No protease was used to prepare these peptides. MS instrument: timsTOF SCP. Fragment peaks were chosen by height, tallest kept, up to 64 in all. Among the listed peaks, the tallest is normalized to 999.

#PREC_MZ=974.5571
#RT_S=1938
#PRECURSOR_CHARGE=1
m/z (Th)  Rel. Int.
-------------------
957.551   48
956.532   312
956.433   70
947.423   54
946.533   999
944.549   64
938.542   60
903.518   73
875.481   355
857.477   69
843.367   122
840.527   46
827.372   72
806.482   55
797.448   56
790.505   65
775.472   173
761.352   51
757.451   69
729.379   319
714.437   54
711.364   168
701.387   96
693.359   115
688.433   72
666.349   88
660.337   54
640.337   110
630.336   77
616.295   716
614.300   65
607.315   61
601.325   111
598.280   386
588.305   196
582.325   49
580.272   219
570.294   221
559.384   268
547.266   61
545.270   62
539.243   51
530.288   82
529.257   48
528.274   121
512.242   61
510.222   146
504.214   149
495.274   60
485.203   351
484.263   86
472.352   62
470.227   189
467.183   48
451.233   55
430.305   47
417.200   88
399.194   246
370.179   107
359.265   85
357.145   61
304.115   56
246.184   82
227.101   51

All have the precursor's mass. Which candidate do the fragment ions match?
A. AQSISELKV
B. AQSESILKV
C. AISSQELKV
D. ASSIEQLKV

Answer: B, AQSESILKV.

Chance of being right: 99%
Fragment assignments: 616.295 [b6], 598.280 [b6-H2O], 485.203 [b5-H2O], 729.379 [b7], 956.532 [parent-H2O], 559.384 [y5], 588.305 [a6], 775.472 [y7], 711.364 [b7-H2O], 701.387 [a7], 417.200 [SESI internal], 359.265 [y3], 246.184 [y2], 903.518 [y8], 688.433 [y6], 757.451 [y7-H2O], 857.477 [b8], 472.352 [y4], 304.115 [SES internal], 957.551 [parent-H2O iso1]